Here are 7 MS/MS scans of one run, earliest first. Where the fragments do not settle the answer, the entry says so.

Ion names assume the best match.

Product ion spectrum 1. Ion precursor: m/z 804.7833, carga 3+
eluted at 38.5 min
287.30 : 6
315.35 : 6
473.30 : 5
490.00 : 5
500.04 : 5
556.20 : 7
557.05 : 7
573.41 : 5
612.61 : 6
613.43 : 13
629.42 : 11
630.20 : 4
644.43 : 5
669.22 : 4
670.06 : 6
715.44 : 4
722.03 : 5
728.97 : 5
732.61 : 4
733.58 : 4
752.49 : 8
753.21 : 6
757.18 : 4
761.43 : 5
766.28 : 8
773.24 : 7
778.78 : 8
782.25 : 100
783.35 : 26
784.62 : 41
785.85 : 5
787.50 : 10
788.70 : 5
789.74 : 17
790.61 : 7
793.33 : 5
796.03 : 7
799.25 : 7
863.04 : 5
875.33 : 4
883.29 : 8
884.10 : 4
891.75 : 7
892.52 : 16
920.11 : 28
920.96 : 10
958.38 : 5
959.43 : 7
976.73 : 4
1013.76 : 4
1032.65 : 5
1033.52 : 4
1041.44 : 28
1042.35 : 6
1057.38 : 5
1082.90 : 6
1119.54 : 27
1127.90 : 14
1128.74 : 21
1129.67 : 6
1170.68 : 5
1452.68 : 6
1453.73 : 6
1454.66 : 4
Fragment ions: 1041.44 (b15 2+), 920.11 (b13 2+), 1119.54 (b16 2+), 789.74 (b11-H2O 2+), 629.42 (b3), 883.29 (y14-H2O 2+ or y14-NH3 2+), 287.30 (y4 2+), 315.35 (b3 2+), 573.41 (y4), 473.30 (y7 2+), 976.73 (b14 2+), 1013.76 (y16 2+)
Best match: [+229.1629]-RQDQLQLLIEEQDLERR at M+1
Reliability: 0.80
Competing matches: [+229.1629]-RQDQLQ[+0.9840]LLIEEQDLERR (0.10); [+229.1629]-RQDQ[+0.9840]LQLLIEEQDLERR (0.05)
A deamidated peptide is hard to tell from a heavier isotope of the unmodified one.

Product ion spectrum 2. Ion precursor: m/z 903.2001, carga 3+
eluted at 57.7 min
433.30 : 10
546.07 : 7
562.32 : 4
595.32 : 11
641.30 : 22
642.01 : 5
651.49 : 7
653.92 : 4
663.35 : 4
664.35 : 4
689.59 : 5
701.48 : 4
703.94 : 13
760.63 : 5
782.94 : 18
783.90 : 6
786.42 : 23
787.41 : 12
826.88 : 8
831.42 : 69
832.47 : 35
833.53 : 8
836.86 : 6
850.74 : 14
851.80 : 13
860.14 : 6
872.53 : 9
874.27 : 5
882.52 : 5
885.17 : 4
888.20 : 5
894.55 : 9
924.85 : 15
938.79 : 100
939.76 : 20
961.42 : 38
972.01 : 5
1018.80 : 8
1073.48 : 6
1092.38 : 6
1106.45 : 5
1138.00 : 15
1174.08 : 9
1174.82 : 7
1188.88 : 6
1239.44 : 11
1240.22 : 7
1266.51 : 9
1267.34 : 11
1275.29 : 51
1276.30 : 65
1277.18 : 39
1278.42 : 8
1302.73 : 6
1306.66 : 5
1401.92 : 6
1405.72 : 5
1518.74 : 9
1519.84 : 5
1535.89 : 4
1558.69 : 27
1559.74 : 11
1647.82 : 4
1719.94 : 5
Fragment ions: 938.79 (b9 2+), 831.42 (y6), 961.42 (y11 2+), 832.47 (y6 isotope), 786.42 (b4), 641.30 (y11 3+), 782.94 (y10 2+ or y14 3+), 1138.00 (b13 2+), 787.41 (b4 isotope), 595.32 (y7 2+), 433.30 (y2), 1518.74 (b8), 1174.08 (y14 2+), 1018.80 (y12 2+), 651.49 (y8 2+), 1092.38 (y13 2+), 1188.88 (y7), 1405.72 (b7), 1519.84 (b8 isotope), 1306.66 (b6), 653.92 (b6 2+), 562.32 (y3), 663.35 (y4)
Best match: [+229.1629]-MYFDK[+229.1629]YVLK[+229.1629]PATEGK[+229.1629] at M+1
Reliability: 0.99
Monoisotopic mass: 2705.5638 Da

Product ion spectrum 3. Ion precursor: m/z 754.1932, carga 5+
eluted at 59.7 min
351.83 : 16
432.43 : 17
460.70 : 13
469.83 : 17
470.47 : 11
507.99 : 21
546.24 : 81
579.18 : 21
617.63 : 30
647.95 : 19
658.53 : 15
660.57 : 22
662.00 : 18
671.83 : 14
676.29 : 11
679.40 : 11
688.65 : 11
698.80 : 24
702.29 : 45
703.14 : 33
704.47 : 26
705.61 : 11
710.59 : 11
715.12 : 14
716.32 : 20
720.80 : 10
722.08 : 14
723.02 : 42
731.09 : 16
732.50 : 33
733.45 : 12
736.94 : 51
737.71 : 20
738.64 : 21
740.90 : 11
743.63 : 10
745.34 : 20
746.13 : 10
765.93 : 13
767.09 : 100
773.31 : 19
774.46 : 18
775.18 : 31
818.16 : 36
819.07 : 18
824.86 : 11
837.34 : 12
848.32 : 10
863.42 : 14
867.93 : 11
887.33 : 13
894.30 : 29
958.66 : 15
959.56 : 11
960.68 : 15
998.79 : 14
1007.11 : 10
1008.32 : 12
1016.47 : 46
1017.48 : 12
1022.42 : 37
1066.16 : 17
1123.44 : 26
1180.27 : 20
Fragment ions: 1016.47 (y15 2+), 702.29 (y5), 723.02 (y10 2+), 1022.42 (b22 3+), 775.18 (b17 3+), 617.63 (b13 3+), 894.30 (y13 2+), 1123.44 (y17 2+), 704.47 (b9 2+), 1180.27 (y18 2+), 647.95 (b8 2+), 773.31 (y6), 1066.16 (y16 2+), 351.83 (y5 2+), 658.53 (a2 or y9 2+), 887.33 (y7)
Best match: [+229.1629]-VK[+229.1629]LDHDGAILDVDEDDIEK[+229.1629]ANAPSC[+125.0477]DR at M+1
Reliability: 0.99
Monoisotopic mass: 3764.9136 Da

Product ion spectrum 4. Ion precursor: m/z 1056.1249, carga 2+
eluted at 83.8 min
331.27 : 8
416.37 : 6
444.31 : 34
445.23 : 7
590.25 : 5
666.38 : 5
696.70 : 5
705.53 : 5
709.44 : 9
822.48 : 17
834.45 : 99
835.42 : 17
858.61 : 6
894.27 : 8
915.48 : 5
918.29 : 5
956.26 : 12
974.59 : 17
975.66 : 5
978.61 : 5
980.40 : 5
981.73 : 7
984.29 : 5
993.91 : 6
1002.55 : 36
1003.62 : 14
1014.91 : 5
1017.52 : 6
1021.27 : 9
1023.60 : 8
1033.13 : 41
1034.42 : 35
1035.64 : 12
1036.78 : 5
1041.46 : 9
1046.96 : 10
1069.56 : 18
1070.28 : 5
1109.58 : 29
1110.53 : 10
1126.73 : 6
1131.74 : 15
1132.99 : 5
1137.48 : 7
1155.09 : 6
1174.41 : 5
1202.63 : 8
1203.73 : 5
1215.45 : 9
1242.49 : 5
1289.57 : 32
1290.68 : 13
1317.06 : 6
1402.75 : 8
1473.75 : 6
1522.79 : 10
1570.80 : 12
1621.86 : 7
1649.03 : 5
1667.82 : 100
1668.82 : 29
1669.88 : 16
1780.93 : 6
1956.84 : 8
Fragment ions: 1667.82 (y14), 834.45 (y14 2+), 1002.55 (y7), 444.31 (b2), 1289.57 (y10), 1668.82 (y14 isotope), 1109.58 (b9), 822.48 (b6), 1131.74 (y8), 1003.62 (y7 isotope), 1290.68 (y10 isotope), 1570.80 (y13), 1046.96 (parent-H2O 2+), 1110.53 (b9 isotope), 709.44 (b5), 331.27 (b1), 1402.75 (y11), 1202.63 (y9), 1780.93 (y15), 416.37 (a2), 1473.75 (y12), 1649.03 (b14), 1203.73 (y9 isotope), 705.53 (y4)
Best match: [+229.1629]-TLPPAISAEPSIT[+27.9949]LSK[+229.1629]
Reliability: 0.65
Competing matches: [+229.1629]-TLPPAISAEPS[+27.9949]ITLSK[+229.1629] (0.10); [+229.1629]-TLPPAISAEPSITLS[+27.9949]K[+229.1629] (0.10)
The site of the modification is ambiguous.

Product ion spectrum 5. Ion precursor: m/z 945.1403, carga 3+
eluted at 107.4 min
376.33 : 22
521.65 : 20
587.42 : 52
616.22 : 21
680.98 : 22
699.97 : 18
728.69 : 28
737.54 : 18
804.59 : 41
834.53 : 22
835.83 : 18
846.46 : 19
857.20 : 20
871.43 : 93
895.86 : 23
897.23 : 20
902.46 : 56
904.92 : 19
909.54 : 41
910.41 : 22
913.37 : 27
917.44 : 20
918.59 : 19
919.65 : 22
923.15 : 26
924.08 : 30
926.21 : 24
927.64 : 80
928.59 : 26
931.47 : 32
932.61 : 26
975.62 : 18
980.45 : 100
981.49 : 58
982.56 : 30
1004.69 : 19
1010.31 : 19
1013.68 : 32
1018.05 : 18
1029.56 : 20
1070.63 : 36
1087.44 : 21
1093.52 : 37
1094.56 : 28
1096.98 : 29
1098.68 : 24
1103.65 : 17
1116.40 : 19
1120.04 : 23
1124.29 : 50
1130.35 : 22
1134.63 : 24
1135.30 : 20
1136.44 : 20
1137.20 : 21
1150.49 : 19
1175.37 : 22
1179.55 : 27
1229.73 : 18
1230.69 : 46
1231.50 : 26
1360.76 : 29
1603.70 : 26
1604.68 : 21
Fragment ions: 980.45 (y9), 927.64 (b13 2+), 981.49 (y9 isotope), 587.42 (b3), 1124.29 (y19 2+), 1230.69 (y11), 804.59 (y14 2+), 909.54 (y8), 1093.52 (y10), 1013.68 (b15 2+), 1096.98 (b17-H2O 2+), 1094.56 (y10 isotope), 1603.70 (b11), 1231.50 (y11 isotope), 910.41 (y8 isotope), 1604.68 (b11 isotope), 616.22 (y11 2+), 1004.69 (b15-H2O 2+), 737.54 (y6)
Best match: [+229.1629]-ELN[+0.9840]NQNPWTFEHIATANMFGIR
Reliability: 0.65
Competing matches: [+229.1629]-ELNNQN[+0.9840]PWTFEHIATANMFGIR (0.10); [+229.1629]-ELNNQ[+0.9840]NPWTFEHIATANMFGIR (0.05)
The site of the modification is ambiguous.

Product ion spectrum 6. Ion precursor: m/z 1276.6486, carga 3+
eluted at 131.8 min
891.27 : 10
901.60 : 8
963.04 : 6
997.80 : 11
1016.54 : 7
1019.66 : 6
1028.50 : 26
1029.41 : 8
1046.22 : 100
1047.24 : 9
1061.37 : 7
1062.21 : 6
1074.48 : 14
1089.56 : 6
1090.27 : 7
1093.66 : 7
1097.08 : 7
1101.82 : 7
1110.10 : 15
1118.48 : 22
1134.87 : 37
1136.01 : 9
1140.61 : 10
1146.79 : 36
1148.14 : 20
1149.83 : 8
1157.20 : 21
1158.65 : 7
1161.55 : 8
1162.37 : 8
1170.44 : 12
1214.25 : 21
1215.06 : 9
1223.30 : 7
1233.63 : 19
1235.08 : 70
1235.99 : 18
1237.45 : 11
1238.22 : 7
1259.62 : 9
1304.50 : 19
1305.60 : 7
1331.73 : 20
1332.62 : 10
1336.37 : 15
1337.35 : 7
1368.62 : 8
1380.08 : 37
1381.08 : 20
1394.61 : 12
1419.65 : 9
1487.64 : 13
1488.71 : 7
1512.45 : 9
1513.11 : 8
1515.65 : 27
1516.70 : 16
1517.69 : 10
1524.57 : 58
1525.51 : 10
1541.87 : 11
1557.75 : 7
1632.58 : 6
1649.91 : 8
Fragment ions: 1515.65 (y12), 1157.20 (b17 2+), 1148.14 (b17-H2O 2+), 1331.73 (y10), 1516.70 (y12 isotope), 1487.64 (b10), 1332.62 (y10 isotope), 901.60 (y6), 1016.54 (y7), 1488.71 (b10 isotope), 1019.66 (b15 2+), 963.04 (b14 2+)
Best match: [+229.1629]-FILDGWHEMEPENPLFQPSPSMN[+0.9840]NLVAQK[+229.1629]
Reliability: 0.40

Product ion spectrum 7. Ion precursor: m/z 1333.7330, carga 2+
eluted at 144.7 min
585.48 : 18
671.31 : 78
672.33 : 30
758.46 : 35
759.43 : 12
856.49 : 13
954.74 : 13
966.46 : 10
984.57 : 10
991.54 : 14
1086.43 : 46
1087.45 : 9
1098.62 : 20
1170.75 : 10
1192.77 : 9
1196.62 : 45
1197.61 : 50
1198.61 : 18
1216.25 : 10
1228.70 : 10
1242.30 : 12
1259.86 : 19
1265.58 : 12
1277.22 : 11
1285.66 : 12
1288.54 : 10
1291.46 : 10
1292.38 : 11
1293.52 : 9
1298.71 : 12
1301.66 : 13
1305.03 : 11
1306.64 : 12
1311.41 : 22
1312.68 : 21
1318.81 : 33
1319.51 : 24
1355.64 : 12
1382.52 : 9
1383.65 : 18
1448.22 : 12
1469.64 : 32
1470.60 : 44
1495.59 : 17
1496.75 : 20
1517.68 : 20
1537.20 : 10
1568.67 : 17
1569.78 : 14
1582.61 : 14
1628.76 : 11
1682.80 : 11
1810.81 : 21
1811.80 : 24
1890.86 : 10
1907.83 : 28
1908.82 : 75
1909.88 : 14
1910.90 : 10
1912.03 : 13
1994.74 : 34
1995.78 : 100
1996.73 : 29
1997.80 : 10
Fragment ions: 671.31 (b4), 1196.62 (y11), 758.46 (b5), 1994.74 (y19), 1469.64 (b12), 672.33 (b4 isotope), 1907.83 (y18), 1811.80 (y17 isotope), 1311.41 (y12), 1810.81 (y17), 585.48 (y5), 1495.59 (y14), 1568.67 (b13), 1569.78 (b13 isotope), 1582.61 (y15), 954.74 (y18 2+), 856.49 (y8), 1265.58 (b10-H2O), 759.43 (b5 isotope), 966.46 (y9-H2O), 1890.86 (y18-NH3), 984.57 (y9), 1170.75 (b9), 1382.52 (y13)
Best match: [+229.1629]-VVQDSPPMSLADVLQTGLPEALR at M+1
Reliability: 0.95
Monoisotopic mass: 2664.4359 Da

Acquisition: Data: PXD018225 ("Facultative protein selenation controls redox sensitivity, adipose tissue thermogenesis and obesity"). The sample comes from Mus musculus. Tissue homogenized with TCEP and iodoacetamide or NEM alkylation, LysC/trypsin digestion, C18 SPE; nanoLC C18 180 min gradient, data-dependent MS/MS on Orbitrap (Fusion/Velos), some experiments with TMT SPS-MS3 quantitation. Proteins were subjected to digestion with trypsin. Instrument used: LTQ Orbitrap Velos. Fragmentation used: CID. MS2 resolution: low (0.5 m/z tolerance).